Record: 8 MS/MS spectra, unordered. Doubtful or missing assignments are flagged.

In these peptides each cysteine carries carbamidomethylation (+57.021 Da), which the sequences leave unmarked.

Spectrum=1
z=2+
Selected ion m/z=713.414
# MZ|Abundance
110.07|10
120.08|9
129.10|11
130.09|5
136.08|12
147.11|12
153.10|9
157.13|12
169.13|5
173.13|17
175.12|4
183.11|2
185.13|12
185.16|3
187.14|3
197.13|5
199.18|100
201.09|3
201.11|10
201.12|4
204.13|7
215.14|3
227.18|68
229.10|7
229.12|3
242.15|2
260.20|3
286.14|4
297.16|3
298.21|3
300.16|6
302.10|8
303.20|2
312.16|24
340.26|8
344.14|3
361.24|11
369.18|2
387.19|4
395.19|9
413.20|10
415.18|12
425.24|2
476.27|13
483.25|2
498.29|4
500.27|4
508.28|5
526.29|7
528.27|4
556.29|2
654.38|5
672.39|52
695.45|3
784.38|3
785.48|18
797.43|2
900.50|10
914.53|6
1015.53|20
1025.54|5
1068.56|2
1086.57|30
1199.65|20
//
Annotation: y1 = 147.11, y2 = 260.20, y3 = 361.24, y4 = 476.27, y6 = 672.39, y7 = 785.48, y8 = 900.50, y9 = 1015.53, y10 = 1086.57, y11 = 1199.65, b2 = 227.18, b3 = 340.26, y1-18 = 129.10, y1-17 = 130.09, y6-18 = 654.38, y10-18 = 1068.56, a2 = 199.18, internal IA-28 = 157.13, internal PV-28 = 169.13, internal IA = 185.13, internal TL-28 = 187.14, internal PV = 197.13, internal DL-28 = 201.12, internal TL = 215.14, internal DL = 229.12, internal IIA = 298.21, internal IAD = 300.16, internal ADD = 302.10, internal PVD = 312.16, internal DDL = 344.14, internal PVDT = 413.20, internal IADD = 415.18, internal PVDTL = 526.29
Sequences that fit: {"LIIADDLPVDTLK": "99%"}
Calculated monoisotopic mass: 1424.8126 Da | Backbone bonds with an ion: 10 of 12 | Protein's organism: Spodoptera frugiperda | Measured neutral mass: 1424.813 Da | Order not fixed by the main ion series: P8-V9

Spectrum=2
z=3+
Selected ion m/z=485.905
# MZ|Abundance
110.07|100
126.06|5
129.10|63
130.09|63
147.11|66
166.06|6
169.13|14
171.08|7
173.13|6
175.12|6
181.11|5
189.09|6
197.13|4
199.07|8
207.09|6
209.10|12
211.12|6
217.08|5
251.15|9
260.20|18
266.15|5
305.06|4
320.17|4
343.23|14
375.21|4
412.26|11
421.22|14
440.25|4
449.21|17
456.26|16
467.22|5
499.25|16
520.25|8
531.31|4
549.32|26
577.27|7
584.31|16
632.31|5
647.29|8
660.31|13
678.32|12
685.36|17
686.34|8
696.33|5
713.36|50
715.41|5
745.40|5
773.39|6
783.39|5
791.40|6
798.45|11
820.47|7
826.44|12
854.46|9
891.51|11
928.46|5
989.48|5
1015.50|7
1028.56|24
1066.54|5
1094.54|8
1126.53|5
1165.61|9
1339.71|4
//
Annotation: y1 = 147.11, y3 = 343.23, y5 = 647.29, y9 = 989.48, y10 = 1126.53, b2 = 217.08, b4 = 467.22, b7 = 696.33, y1-18 = 129.10, y1-17 = 130.09, y4-98 = 412.26, y5-98 = 549.32, y8-98 = 820.47, y9-98 = 891.51, y10-98 = 1028.56, b2-18 = 199.07, b4-18 = 449.21, b5-18 = 520.25, b6-18 = 577.27, b7-18 = 678.32, b8-18 = 791.40, b9-18 = 928.46, b10-98 = 1015.50, a2 = 189.09, internal PV-28 = 169.13, internal HA-28 = 181.11, internal PV = 197.13, internal HA = 209.10, internal IH = 251.15, internal HS[Phospho] = 305.06, H immonium = 110.07
Sequences that fit: {"ESIHAGTIHS[Phospho]PVK": "85%", "anything else": "15%"}
Calculated monoisotopic mass: 1454.6919 Da | Backbone bonds with an ion: 7 of 12 | Measured neutral mass: 1454.693 Da | Order not fixed by the main ion series: E1-S2, A5-T7, H9-S10, P11-V12

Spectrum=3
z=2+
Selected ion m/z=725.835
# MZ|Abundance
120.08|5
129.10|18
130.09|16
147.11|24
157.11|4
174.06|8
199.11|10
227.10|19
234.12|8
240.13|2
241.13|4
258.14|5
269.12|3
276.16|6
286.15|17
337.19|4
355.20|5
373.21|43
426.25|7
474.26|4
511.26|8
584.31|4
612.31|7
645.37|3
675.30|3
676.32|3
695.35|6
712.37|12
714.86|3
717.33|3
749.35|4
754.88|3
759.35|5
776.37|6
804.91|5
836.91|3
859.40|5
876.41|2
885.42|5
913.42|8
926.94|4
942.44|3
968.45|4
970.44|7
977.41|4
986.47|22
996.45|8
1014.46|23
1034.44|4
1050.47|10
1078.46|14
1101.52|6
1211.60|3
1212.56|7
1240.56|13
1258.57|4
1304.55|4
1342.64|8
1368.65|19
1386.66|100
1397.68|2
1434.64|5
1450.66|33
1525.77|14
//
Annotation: y1 = 147.11, y2 = 276.16, y3 = 373.21, y4 = 474.26, b2 = 286.15, b4 = 511.26, b5 = 612.31, b6 = 759.35, b7 = 977.41, b8 = 1078.46, b10 = 1304.55, y1-18 = 129.10, y1-17 = 130.09, y2-18 = 258.14, y3-18 = 355.20, y5-17 = 675.30, y7-64 = 876.41, y9-64 = 1101.52, b2-17 = 269.12, b6-64 = 695.35, b7-64 = 913.42, b8-64 = 1014.46, b10-64 = 1240.56, a5 = 584.31, a8 = 1050.47, precursor-17(2+) = 717.33, precursor = 1450.66
Sequences that fit: {"REPQTM[Oxidation]W[Dioxidation]TPEK": "90%"}
Calculated monoisotopic mass: 1449.6558 Da | Backbone bonds with an ion: 8 of 10 | Measured neutral mass: 1449.655 Da | Order not fixed by the main ion series: R1-E2, P3-Q4

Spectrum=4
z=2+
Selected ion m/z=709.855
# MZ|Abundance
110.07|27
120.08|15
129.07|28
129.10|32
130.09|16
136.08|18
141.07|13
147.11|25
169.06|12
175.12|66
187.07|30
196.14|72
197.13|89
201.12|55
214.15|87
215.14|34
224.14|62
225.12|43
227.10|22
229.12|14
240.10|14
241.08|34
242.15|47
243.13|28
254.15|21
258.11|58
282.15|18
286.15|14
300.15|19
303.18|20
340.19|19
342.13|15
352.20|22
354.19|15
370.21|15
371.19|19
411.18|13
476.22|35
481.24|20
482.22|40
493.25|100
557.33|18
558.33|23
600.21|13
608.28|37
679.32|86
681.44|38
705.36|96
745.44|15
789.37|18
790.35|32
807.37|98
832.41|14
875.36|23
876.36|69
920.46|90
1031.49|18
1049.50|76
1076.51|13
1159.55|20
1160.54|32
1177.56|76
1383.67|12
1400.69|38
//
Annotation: y1 = 175.12, y2 = 303.18, y3 = 493.25, y4 = 608.28, y5 = 679.32, y6 = 807.37, y7 = 920.46, y8 = 1049.50, y9 = 1177.56, b2 = 242.15, b3 = 370.21, y2-17 = 286.15, y3-17 = 476.22, y6-18 = 789.37, y6-17 = 790.35, y8-18 = 1031.49, y9-18 = 1159.55, y9-17 = 1160.54, b2-18 = 224.14, b2-17 = 225.12, b3-18 = 352.20, b4-18 = 481.24, b4-17 = 482.22, a2 = 214.15, internal AD = 187.07, internal EL-28 = 215.14, internal QE-18 = 240.10, internal EL = 243.13, internal QE = 258.11, internal LQE = 371.19
Sequences that fit: {"QLQELQADW[Trp->Kynurenin]QR": "90%"}
Calculated monoisotopic mass: 1417.6950 Da | Backbone bonds with an ion: 9 of 10 | Measured neutral mass: 1417.695 Da | Order not fixed by the main ion series: Q1-L2

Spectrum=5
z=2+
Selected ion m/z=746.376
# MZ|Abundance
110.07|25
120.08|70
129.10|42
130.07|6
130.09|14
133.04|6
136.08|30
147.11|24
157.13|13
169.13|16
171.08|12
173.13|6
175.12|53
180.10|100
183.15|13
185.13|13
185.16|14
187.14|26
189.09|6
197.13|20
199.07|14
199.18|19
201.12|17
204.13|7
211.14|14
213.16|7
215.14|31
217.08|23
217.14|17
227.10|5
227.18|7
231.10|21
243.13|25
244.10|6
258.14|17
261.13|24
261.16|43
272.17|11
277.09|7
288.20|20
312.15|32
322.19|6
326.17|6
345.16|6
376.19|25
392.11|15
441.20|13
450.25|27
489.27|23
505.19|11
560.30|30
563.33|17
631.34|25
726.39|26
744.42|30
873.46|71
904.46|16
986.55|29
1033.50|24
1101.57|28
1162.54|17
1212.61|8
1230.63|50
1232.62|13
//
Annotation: y1 = 175.12, y2 = 322.19, y4 = 450.25, y5 = 563.33, y6 = 726.39, y7 = 873.46, y8 = 986.55, y9 = 1101.57, y10 = 1230.63, b2 = 261.13, b4 = 505.19, y10-18 = 1212.61, b2-64 = 197.13, b3-64 = 326.17, b4-64 = 441.20, internal DIF = 376.19, internal M[Oxidation]ED = 392.11, F immonium = 120.08, Y immonium = 136.08
Sequences that fit: {"LM[Oxidation]EDIFYLGAFR at M+1": "99%"}
Calculated monoisotopic mass: 1489.7275 Da | Backbone bonds with an ion: 9 of 11 | Measured neutral mass: 1490.737 Da (M+1 peak) | Order not fixed by the main ion series: L1-M2, G9-A10

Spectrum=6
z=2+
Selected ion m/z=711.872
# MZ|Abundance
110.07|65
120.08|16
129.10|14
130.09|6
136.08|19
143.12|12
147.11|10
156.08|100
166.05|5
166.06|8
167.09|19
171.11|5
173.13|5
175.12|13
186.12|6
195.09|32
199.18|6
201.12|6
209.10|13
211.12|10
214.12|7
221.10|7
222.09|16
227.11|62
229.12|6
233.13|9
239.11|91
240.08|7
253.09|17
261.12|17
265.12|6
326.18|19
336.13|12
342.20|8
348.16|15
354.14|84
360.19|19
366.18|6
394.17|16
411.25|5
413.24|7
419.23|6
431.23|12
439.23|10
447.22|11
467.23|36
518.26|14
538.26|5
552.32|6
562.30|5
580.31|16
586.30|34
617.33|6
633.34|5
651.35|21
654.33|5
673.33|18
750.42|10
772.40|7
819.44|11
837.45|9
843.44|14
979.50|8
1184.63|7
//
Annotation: y1 = 156.08, y2 = 227.11, y3 = 326.18, y5 = 586.30, y6 = 673.33, y7 = 772.40, y8 = 843.44, y11 = 1184.63, b2 = 239.11, b3 = 354.14, b4 = 467.23, b5 = 580.31, b6 = 651.35, b7 = 750.42, b8 = 837.45, y2-18 = 209.10, b2-18 = 221.10, b3-18 = 336.13, b5-18 = 562.30, b6-18 = 633.34, b8-18 = 819.44, a2 = 211.12, a4 = 439.23, a5 = 552.32, internal AV-28 = 143.12, internal AV = 171.11, internal DL-28 = 201.12, internal DL = 229.12, internal PY-28 = 233.13, internal HD = 253.09, internal PY = 261.12, internal DLL = 342.20, internal SPY = 348.16, internal PYV = 360.19, internal HDL = 366.18, internal DLLA = 413.24, internal PYVA = 431.23, internal VSPY = 447.22, H immonium = 110.07, Y immonium = 136.08
Sequences that fit: {"THDLLAVSPYVAH": "99%"}
Calculated monoisotopic mass: 1421.7303 Da | Backbone bonds with an ion: 10 of 12 | Measured neutral mass: 1421.729 Da | Order not fixed by the main ion series: T1-H2, P9-Y10

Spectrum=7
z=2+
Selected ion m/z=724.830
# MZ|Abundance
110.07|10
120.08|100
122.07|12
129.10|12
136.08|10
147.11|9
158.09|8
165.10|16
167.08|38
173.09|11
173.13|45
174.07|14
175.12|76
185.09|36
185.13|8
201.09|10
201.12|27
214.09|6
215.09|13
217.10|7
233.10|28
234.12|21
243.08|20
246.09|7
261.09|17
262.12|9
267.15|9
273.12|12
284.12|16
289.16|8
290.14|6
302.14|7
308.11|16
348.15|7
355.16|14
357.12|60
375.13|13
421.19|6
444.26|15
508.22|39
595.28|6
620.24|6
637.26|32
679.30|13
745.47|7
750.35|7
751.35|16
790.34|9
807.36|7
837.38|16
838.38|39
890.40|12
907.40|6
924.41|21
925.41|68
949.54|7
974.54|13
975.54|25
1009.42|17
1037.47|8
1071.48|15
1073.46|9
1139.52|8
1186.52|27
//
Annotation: y1 = 147.11, y5 = 679.30, y6 = 807.36, b2 = 201.12, y1-18 = 129.10, y2-17 = 348.15, y6-17 = 790.34, y7-64 = 890.40, y8-64 = 1037.47, a2 = 173.13, F immonium = 120.08
Sequences that fit: {"SLFFM[Oxidation]QGQEW[Dioxidation]K": "40%", "anything else": "60%"}
Measured neutral mass: 1447.645 Da

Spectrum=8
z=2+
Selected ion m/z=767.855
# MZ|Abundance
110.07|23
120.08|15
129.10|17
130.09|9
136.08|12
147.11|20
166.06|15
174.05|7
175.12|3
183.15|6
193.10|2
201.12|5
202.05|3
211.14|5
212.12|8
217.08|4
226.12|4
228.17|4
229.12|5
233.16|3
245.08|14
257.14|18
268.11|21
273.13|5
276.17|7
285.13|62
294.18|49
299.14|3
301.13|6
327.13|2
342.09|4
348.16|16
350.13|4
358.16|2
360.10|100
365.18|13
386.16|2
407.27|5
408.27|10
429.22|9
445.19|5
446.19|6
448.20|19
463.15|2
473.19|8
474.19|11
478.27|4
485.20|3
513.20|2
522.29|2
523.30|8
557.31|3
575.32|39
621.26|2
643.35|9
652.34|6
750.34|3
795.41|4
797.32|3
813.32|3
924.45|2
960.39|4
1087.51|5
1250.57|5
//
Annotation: y1 = 147.11, y2 = 365.18, y3 = 478.27, y4 = 575.32, y6 = 795.41, y7 = 924.45, y8 = 1087.51, y9 = 1250.57, b2 = 285.13, b3 = 448.20, b6 = 797.32, b7 = 960.39, y1-18 = 129.10, y1-17 = 130.09, y2-17 = 348.16, y4-18 = 557.31, a2 = 257.14, internal PL-28 = 183.15, internal PL = 211.14, internal HY-28 = 273.13, internal YY-28 = 299.14, internal HY = 301.13, internal YY = 327.13, internal YEG = 350.13, internal PLW[Dioxidation] = 429.22, internal YYEG = 513.20, H immonium = 110.07, F immonium = 120.08, Y immonium = 136.08
Sequences that fit: {"FHYYEGYPLW[Dioxidation]K": "90%"}
Calculated monoisotopic mass: 1533.6929 Da | Backbone bonds with an ion: 9 of 10 | Measured neutral mass: 1533.695 Da | Order not fixed by the main ion series: F1-H2

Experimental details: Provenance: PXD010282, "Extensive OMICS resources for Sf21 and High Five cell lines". The study's record names Spodoptera frugiperda and Trichoplusia ni. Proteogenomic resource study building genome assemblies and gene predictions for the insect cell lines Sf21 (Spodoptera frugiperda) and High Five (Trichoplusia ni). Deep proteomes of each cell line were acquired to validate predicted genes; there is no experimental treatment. For digestion, trypsin was used. Charge deconvolution was applied to those fragments whose charge was readable.